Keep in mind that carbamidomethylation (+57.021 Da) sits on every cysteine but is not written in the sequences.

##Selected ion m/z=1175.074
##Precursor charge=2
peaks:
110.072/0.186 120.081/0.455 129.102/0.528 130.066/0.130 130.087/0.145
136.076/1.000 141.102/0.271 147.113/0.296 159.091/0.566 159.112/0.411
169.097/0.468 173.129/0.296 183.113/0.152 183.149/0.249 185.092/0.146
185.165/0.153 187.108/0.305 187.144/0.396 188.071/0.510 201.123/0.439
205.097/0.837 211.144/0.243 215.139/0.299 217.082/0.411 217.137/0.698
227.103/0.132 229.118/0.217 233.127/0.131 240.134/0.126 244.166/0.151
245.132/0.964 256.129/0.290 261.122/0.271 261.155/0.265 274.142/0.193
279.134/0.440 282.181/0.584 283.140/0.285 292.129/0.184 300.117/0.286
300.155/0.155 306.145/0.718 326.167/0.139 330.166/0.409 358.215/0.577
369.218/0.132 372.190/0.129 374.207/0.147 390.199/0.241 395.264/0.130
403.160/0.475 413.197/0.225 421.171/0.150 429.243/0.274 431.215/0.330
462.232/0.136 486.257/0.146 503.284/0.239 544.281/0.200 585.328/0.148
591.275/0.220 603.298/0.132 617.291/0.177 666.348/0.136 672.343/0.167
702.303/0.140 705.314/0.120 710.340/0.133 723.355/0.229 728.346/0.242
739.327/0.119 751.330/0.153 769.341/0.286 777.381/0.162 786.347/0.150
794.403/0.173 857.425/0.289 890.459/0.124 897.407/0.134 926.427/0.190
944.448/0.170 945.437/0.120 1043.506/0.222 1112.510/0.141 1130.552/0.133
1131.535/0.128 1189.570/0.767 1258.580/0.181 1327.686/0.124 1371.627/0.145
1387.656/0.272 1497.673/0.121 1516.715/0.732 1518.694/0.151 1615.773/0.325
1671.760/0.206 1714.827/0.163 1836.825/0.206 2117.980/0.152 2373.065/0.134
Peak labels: 205.097 -> y1, 306.145 -> y2, 421.171 -> y3, 245.132 -> b2, 358.215 -> b3, 544.281 -> b5, 672.343 -> b6, 857.425 -> b8, 944.448 -> b9, 1130.552 -> b10, 1387.656 -> b12, 1516.715 -> b13, 1615.773 -> b14, 1714.827 -> b15, 403.160 -> y3-H2O, 617.291 -> y5-H2O, 926.427 -> b9-H2O, 1112.510 -> b10-H2O, 217.137 -> a2, 300.155 -> int(LAD), 330.166 -> int(TID), 431.215 -> int(TIDT), 486.257 -> int(KEEV), 159.091 -> imm(W)
Putative peptide: MLLADQGQSWKEEVVTIDTW, probability 99%
Mods: none; Theoretical neutral mass: 2348.1358 Da; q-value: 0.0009; Cleavage: one end was not made by the enzyme; Order not shown by the fragments: M1-L2, A4-D5, G7-Q8, K11-E12, T16-I17

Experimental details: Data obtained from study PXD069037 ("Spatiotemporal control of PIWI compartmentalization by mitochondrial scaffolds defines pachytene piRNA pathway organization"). The sample derives from Mus musculus. Experimental condition: material: testis; genotype: wild type; time: adult; extract: immunoprecipitate. The proteins underwent trypsin digestion. Instrument of acquisition: Q Exactive. Note that fragments of known charge are reported as if singly charged.